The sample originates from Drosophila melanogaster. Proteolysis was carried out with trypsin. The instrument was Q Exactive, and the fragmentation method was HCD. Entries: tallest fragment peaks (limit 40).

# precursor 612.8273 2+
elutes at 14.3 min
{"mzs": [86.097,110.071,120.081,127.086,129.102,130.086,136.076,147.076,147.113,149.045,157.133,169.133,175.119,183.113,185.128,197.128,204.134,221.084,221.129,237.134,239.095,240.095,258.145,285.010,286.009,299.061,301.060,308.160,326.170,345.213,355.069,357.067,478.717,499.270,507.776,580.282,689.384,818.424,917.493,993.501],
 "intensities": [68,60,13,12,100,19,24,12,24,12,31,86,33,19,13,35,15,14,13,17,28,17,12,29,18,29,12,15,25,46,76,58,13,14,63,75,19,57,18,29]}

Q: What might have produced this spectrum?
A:
- (pyro)-QVPVEESKPTK: near certain, 99%

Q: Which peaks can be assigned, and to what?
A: 129.102 = y1-H2O; 507.776 = y9²⁺; 818.424 = y7; 345.213 = y3; 326.170 = int PVE; 147.113 = y1; 130.086 = y1-NH3; 689.384 = y6; 183.113 = a2; 917.493 = y8; 308.160 = b3

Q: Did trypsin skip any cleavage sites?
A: No missed sites.

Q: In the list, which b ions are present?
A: b3.

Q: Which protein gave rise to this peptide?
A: Hemolectin, isoform A (Hml, Q9VU94), residues 2414 to 2424.